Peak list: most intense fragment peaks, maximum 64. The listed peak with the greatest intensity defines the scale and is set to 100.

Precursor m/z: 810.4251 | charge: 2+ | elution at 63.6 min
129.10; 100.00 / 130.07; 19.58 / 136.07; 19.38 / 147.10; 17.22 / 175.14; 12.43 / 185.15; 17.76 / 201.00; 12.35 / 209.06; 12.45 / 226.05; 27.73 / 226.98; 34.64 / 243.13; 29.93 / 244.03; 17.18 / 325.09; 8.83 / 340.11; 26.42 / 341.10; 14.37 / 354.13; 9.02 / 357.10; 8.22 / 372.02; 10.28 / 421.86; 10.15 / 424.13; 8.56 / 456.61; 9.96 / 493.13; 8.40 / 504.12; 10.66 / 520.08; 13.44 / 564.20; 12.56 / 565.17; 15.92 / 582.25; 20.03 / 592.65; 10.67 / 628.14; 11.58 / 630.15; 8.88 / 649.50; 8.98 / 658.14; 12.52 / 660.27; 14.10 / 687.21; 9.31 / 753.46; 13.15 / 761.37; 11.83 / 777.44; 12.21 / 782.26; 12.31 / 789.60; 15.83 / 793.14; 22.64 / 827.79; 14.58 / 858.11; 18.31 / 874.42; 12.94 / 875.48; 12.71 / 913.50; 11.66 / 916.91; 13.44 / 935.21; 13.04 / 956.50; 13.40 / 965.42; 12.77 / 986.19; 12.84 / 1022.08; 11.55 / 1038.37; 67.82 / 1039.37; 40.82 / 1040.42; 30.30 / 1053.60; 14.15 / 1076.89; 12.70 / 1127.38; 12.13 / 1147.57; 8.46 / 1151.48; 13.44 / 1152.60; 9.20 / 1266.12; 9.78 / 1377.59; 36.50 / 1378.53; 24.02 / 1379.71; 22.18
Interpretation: KNPEIPVNFAEFSK (0.99)
Mods: none
Chemical formula: C75H114N18O22
Calculated monoisotopic mass: 1618.8355 Da
Share of listed intensity explained: 43%
Cleavages seen: 6 of 13
Order not fixed by the main ion series: K1-N2, P6-V7, N8-S13
Peaks accounted for:
m/z 129.10: y1-H2O
m/z 147.10: y1
m/z 226.05: b2-NH3
m/z 243.13: b2
m/z 340.11: b3
m/z 421.86: y7^2+
m/z 493.13: y4-NH3
m/z 564.20: b5-H2O or y5-NH3
m/z 565.17: b5-NH3
m/z 582.25: b5
m/z 761.37: b7-NH3
m/z 874.42: b8-H2O
m/z 1038.37: y9
m/z 1039.37: y9 iso1
m/z 1151.48: y10
m/z 1152.60: y10 iso1
m/z 1377.59: y12
m/z 1378.53: y12 iso1

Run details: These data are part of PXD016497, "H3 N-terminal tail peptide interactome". The sample analysed here came from Xenopus laevis. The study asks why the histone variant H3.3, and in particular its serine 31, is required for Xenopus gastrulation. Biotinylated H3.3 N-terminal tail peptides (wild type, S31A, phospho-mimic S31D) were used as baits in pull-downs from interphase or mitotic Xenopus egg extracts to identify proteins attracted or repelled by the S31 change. The sample: material: egg extract; extract: biotinylated H3.3 N-terminal tail peptide pull-down, streptavidin beads. Proteolytic enzyme: trypsin. Precursors were fragmented using HCD; instrument: Orbitrap Fusion. MS2 resolution: low (0.5 m/z tolerance).